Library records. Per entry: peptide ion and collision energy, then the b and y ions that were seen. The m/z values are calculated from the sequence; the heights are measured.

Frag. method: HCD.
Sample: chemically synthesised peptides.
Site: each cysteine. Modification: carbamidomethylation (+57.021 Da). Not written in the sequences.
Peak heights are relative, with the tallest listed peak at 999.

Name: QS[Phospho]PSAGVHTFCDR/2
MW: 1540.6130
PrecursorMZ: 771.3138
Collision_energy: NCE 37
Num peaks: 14
175.119 669 y1
290.146 110 y2
418.179 410 y6 2+
450.177 150 y3
531.743 100 y9 2+
597.245 370 y4
623.785 200 y11 2+
698.293 769 y5
835.352 999 y6
934.420 140 y7
991.441 539 y8
1062.479 290 y9
1149.511 230 y10
1246.563 230 y11

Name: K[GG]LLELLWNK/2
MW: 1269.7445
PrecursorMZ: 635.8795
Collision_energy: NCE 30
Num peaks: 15
147.113 160 y1
261.156 529 y2
356.229 420 b2
447.235 529 y3
469.313 420 b3
560.319 320 y4
598.356 140 b4
673.403 270 y5
711.440 170 b5
802.446 400 y6
824.524 300 b6
915.530 999 y7
1010.603 140 b7
1028.614 210 y8
1124.646 40 b8

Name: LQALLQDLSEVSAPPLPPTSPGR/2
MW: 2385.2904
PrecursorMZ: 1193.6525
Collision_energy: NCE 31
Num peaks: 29
175.119 40 y1
242.150 120 b2
313.187 210 b3
329.193 110 y3
416.225 40 y4
426.271 150 b4
517.273 10 y5
539.355 50 b5
614.326 60 y6
667.414 40 b6
711.378 739 y7
782.441 70 b7
824.462 20 y8
895.525 40 b8
921.515 50 y9
982.557 20 b9
1018.568 999 y10
1089.605 140 y11
1111.599 30 b10
1176.637 270 y12
1210.668 20 b11
1275.706 110 y13
1368.737 10 b13
1404.748 60 y14
1491.780 140 y15
1604.864 50 y16
1719.891 60 y17
1847.950 40 y18
1961.034 20 y19

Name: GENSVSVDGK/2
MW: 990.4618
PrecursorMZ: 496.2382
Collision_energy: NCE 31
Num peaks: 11
147.113 130 y1
187.071 450 b2
204.134 410 y2
301.114 70 b3
319.161 410 y3
388.146 60 b4
418.230 170 y4
505.262 999 y5
604.330 370 y6
691.362 350 y7
805.405 929 y8

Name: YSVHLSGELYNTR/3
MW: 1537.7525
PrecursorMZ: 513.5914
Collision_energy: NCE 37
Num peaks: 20
175.119 210 y1
251.103 30 b2
276.167 140 y2
277.140 20 y4 2+
390.210 609 y3
487.230 190 b4
553.273 999 y4
595.302 90 y10 2+
600.314 150 b5
666.357 320 y5
687.346 60 b6
688.352 20 y12 2+
744.367 70 b7
795.400 30 y6
852.421 110 y7
873.410 250 b8
939.453 280 y8
986.494 30 b9
1052.537 190 y9
1189.596 10 y10

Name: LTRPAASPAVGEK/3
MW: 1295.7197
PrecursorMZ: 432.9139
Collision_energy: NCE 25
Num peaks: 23
147.113 50 y1
215.139 30 b2
270.169 50 b5 2+
276.155 20 y2
300.671 999 y6 2+
305.687 150 b6 2+
333.177 170 y3
344.187 140 y7 2+
349.203 260 b7 2+
371.240 50 b3
397.730 40 b8 2+
432.245 270 y4
433.248 90 b9 2+
503.282 310 y5
539.330 130 b5
541.801 140 y11 2+
592.325 619 y12 2+
600.335 909 y6
610.367 609 b6
687.367 120 y7
697.399 519 b7
758.404 20 y8
865.489 40 b9